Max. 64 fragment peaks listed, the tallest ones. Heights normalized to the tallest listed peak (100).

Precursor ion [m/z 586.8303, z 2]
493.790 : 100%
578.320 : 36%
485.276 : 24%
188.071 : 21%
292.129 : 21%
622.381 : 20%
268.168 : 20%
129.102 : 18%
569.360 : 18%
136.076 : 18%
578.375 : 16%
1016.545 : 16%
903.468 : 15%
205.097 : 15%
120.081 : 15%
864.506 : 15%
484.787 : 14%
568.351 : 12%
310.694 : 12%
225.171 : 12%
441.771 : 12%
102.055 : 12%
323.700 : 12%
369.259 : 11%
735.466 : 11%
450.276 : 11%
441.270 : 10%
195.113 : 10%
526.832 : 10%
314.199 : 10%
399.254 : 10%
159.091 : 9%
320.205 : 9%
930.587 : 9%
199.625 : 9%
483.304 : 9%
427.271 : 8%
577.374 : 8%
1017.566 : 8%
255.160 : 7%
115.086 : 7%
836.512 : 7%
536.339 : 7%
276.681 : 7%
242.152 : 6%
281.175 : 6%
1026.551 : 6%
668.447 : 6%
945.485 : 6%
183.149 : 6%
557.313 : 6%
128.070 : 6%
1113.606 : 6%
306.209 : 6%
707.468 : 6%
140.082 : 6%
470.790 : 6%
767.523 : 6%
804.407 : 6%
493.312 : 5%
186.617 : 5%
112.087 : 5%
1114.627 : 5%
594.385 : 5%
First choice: RLVNRIESW - 99%
Molecular formula: C52H85N17O14
Precursor mass error: -0.1 ppm
Backbone bonds with an ion: 7 of 8
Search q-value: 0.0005
Protein: (E3-independent) E2 ubiquitin-conjugating enzyme (UBE2O, Q9C0C9)
Taxon: Homo sapiens
Measured neutral mass: 1171.646 Da
Residues the ladder does not order: I6-E7
Identified fragments: 102.055 -> immonium E; 112.087 -> immonium R-NH3; 159.091 -> immonium W; 205.097 -> y1+; 242.152 -> b4++; 292.129 -> y2+; 320.205 -> b5++; 369.259 -> b3+; 441.270 -> b7++; 483.304 -> b4+; 484.787 -> b8++; 578.320 -> p-NH3++; 622.381 -> b5-NH3+; 735.466 -> b6-NH3+; 804.407 -> y6+; 864.506 -> b7-NH3+; 903.468 -> y7+; 1016.545 -> y8+

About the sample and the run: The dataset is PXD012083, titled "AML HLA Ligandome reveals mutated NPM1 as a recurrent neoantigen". Species of origin: Homo sapiens. Recorded for this sample: material: peripheral blood mononuclear cells; clinical group: acute myeloid leukemia; extract: HLA-bound peptides (immunoprecipitation). Digestion enzyme: none used. The method of fragmentation was HCD.